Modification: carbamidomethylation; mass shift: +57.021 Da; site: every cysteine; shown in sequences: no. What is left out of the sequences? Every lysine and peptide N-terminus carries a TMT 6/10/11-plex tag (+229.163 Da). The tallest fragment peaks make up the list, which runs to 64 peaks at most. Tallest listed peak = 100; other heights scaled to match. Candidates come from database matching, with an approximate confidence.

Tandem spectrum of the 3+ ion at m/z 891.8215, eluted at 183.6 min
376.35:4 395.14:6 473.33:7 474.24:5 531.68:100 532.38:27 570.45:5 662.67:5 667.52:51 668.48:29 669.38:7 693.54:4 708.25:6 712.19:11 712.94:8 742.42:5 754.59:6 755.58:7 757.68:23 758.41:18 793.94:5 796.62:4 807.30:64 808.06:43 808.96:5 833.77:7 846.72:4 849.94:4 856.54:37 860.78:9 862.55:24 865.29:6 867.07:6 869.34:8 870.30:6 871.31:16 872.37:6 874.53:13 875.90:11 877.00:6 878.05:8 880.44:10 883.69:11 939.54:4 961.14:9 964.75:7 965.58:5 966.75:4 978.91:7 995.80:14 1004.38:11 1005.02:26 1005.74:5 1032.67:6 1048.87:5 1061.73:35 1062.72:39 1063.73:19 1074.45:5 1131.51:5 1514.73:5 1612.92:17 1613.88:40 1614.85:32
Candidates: {"HGTDLWLDSCVVPPLSPPPK": "99%"}
Modifications: only the fixed ones
Error: +0.9 ppm
Bonds covered: 9 of 19
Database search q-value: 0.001
From protein: ADP-ribosylation factor GTPase-activating protein 3 (ARFGAP3, Q9NP61)
Protein's organism: Homo sapiens
Order not fixed by the main ion series: H1-W6, L7-V11, P14-L15
Explained peaks: y1 376.35; y2 473.33; y8 2+ 531.68; y3 570.45; y4 667.52; y4 13C 668.48; y5 754.59; b11 2+ 757.68; b12 2+ 807.30; b6 939.54; y7 964.75; y7 13C 965.58; b16 2+ 1004.38; y8 1061.73; b12 1612.92

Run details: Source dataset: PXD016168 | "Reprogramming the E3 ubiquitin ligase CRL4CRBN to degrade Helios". Sample origin: Homo sapiens. Recorded for this sample: run type: fraction series; strain: Jurkat; material: cells; health: T-cell acute lymphoblastic leukemia cell line; time: 4 hours; tmt channels: vehicle (DMSO) x3, ALV1 1 µM, ALV2 1 µM; fraction: 21. Enzymatic digestion was performed using trypsin. The fragmentation method was CID, and the measurements were made on Orbitrap Fusion Lumos. Fragment m/z values are accurate only to about 0.5.